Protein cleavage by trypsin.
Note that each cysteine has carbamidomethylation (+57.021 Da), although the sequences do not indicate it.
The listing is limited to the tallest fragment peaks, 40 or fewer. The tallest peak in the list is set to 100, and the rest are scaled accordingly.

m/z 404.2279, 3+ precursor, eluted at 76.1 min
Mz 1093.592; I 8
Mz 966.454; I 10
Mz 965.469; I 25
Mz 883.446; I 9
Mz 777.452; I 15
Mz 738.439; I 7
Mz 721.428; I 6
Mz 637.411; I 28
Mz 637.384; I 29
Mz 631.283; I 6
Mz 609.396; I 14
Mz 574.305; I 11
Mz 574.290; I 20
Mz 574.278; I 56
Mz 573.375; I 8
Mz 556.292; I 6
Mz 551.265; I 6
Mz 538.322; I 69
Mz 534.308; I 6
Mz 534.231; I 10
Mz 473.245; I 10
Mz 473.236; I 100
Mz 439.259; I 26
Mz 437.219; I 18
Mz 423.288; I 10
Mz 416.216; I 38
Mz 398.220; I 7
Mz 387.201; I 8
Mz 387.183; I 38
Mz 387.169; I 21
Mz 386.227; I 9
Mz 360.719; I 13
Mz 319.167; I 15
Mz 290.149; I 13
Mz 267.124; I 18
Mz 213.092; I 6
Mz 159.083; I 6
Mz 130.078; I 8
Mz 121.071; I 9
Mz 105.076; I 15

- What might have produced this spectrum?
  VPLLDVTGPDGK [99%]

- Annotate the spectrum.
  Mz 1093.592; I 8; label y(11)-H2O
Mz 966.454; I 10; label unassigned
Mz 965.469; I 25; label unassigned
Mz 883.446; I 9; label y(9)-H2O
Mz 777.452; I 15; label b(8)-H2O
Mz 738.439; I 7; label b(7)
Mz 721.428; I 6; label unassigned
Mz 637.411; I 28; label unassigned
Mz 637.384; I 29; label b(6)
Mz 631.283; I 6; label unassigned
Mz 609.396; I 14; label a(6)
Mz 574.305; I 11; label unassigned
Mz 574.290; I 20; label unassigned
Mz 574.278; I 56; label y(6)
Mz 573.375; I 8; label unassigned
Mz 556.292; I 6; label y(11)(2+)
Mz 551.265; I 6; label unassigned
Mz 538.322; I 69; label b(5)
Mz 534.308; I 6; label unassigned
Mz 534.231; I 10; label unassigned
Mz 473.245; I 10; label unassigned
Mz 473.236; I 100; label y(5)
Mz 439.259; I 26; label unassigned
Mz 437.219; I 18; label unassigned
Mz 423.288; I 10; label b(4)
Mz 416.216; I 38; label y(4)
Mz 398.220; I 7; label precursor-H2O(3+)
Mz 387.201; I 8; label unassigned
Mz 387.183; I 38; label unassigned
Mz 387.169; I 21; label unassigned
Mz 386.227; I 9; label unassigned
Mz 360.719; I 13; label unassigned
Mz 319.167; I 15; label y(3)
Mz 290.149; I 13; label unassigned
Mz 267.124; I 18; label unassigned
Mz 213.092; I 6; label unassigned
Mz 159.083; I 6; label unassigned
Mz 130.078; I 8; label unassigned
Mz 121.071; I 9; label unassigned
Mz 105.076; I 15; label unassigned

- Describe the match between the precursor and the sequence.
  The deviation from the calculated m/z of 404.2274 is +1.1 ppm.

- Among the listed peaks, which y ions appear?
  y3, y4, y5, y6 and y11.